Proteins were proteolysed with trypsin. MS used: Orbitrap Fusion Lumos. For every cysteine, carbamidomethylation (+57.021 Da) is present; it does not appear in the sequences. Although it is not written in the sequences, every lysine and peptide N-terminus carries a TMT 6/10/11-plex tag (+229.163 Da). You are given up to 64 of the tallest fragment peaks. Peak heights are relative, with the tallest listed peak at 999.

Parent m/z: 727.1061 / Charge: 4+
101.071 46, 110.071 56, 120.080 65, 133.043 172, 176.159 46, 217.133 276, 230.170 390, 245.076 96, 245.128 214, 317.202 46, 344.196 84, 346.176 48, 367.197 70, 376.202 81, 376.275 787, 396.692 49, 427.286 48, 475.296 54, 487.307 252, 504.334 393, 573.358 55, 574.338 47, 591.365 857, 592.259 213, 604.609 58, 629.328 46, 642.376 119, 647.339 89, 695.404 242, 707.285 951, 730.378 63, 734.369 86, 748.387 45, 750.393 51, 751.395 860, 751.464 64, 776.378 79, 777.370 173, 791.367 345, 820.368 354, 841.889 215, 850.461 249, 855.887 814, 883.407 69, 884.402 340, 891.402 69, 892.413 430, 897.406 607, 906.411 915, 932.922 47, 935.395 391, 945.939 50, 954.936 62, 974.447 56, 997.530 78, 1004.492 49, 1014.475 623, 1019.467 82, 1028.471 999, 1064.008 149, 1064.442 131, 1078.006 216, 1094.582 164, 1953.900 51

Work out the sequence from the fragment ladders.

Neutral precursor mass: 2904.395 Da, from m/z 727.1061 at charge 4+.

y series from the C-terminal end, starting value H2O + H+ (19.018):
y1 376.275: +357.257 = K(+229.16)
y2 504.334: +128.059 = Q
y3 591.365: +87.031 = S
y4 751.395: +160.030 = C(+57.02)
y5 850.461: +99.066 = V
y6 997.530: +147.069 = F
y7 1094.582: +97.052 = P
Gap from the last y ion to MH+: 1810.82 = an unresolved gap

The b series goes from the N-terminus, and its starting value is a proton (1.007):
b1 317.202: +316.195 = S with the terminal +229.16
b3 592.259: +275.057 = a gap that may be C(+57.02) + D (this step gives no order)
b4 707.285: +115.026 = D
b5 820.368: +113.083 = L/I
b6 935.395: +115.027 = D
b7 1064.442: +129.047 = E

Given the precursor mass, the b ion at 1064.442 and the y ion at 1094.582 break bonds that are 747.39 apart: an unresolved gap

Sequence with mass gaps: S(275.057 Da)DLDE(747.39 Da)PFVCSQK. Mass does not tell L from I, so L stands for either.

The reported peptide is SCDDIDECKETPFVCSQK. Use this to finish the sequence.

C(+57.02)D accounts for the 275.057 gap (calc. 275.058).
C(+57.02)K(+229.16)ET accounts for the 747.39 gap (calc. 747.379).
Its calculated mass is 2904.391 Da, and the precursor gives 2904.395.

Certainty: 0.99
Fragment matches: 376.275: y1 | 504.334: y2 | 591.365: y3 | 751.395: y4 | 376.202: y4^2+ | 850.461: y5 | 997.530: y6 | 1094.582: y7 | 317.202: b1 | 592.259: b3 | 707.285: b4 | 820.368: b5 | 935.395: b6 | 1064.442: b7 | 791.367: b9^2+ | 855.887: b10^2+ | 906.411: b11^2+ | 954.936: b12^2+ | 1028.471: b13^2+ | 1078.006: b14^2+ | 487.307: y2-NH3 | 573.358: y3-H2O | 574.338: y3-NH3 | 734.369: y4-NH3 | 367.197: y4-H2O^2+ | 897.406: b11-H2O^2+ | 945.939: b12-H2O^2+ | 1019.467: b13-H2O^2+ | 217.133: internal PF-CO | 245.076: internal DE | 245.128: internal PF | 344.196: internal PFV | 346.176: internal TPF | 629.328: internal ECK-H2O | 647.339: internal ECK | 748.387: internal CKET | 776.378: internal ECKE | 101.071: immonium Q | 120.080: immonium F | 133.043: immonium C(cam) | 230.170: intact tag